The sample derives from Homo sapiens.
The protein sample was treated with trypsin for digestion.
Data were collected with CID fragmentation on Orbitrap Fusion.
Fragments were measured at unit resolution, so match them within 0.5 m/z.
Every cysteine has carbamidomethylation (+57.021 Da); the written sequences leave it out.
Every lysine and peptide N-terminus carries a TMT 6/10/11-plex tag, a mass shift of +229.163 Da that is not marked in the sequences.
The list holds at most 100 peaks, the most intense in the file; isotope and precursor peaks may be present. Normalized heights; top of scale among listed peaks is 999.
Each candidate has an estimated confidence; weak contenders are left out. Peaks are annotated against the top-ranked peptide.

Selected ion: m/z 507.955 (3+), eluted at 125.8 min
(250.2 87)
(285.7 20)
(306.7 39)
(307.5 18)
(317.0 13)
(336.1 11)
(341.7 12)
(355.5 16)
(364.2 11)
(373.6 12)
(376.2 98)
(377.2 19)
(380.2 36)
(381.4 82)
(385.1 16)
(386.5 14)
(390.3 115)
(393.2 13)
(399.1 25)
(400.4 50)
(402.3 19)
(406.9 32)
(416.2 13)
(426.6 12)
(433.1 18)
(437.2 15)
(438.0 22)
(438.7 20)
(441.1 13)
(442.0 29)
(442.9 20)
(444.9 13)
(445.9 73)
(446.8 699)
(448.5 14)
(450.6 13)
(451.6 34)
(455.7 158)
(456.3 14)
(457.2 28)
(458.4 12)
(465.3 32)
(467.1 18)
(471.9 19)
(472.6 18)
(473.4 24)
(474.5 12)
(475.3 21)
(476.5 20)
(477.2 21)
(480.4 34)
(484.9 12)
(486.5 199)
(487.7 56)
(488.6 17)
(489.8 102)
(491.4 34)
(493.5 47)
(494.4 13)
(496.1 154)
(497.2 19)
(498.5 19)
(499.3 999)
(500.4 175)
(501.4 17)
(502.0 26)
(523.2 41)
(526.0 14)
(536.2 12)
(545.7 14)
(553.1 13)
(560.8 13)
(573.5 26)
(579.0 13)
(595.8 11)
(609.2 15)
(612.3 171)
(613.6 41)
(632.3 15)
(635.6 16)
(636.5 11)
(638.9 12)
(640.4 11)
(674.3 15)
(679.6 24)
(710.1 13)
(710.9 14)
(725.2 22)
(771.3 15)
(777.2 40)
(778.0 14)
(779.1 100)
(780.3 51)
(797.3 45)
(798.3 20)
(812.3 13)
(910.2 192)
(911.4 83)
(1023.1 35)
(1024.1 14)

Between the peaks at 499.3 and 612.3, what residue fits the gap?
The step is 113.0; leucine or isoleucine (L/I) has residue mass 113.1 and matches it.

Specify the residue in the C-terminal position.
Arginine (R).

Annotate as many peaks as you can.
250.2 [y4^2] | 306.7 [y5^2] | 390.3 [b5-18^2] | 399.1 [b5^2] | 406.9 [y7^2] | 446.8 [b6-18^2] | 455.7 [b6^2] | 457.2 [y8^2] | 499.3 [y4] | 500.4 [y4 iso1] | 612.3 [y5] | 779.1 [b5-18] | 780.3 [b5-18 iso1] | 797.3 [b5] | 798.3 [b5 iso1] | 910.2 [b6]

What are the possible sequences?
SEYTSLIPNLR
Chance of being right: 0.99

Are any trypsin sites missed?
Missed cleavages: none.

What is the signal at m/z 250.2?
m/z 250.2: y4^2, the last 4 residues (PNLR), charge 2+.

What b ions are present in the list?
b5 and b6.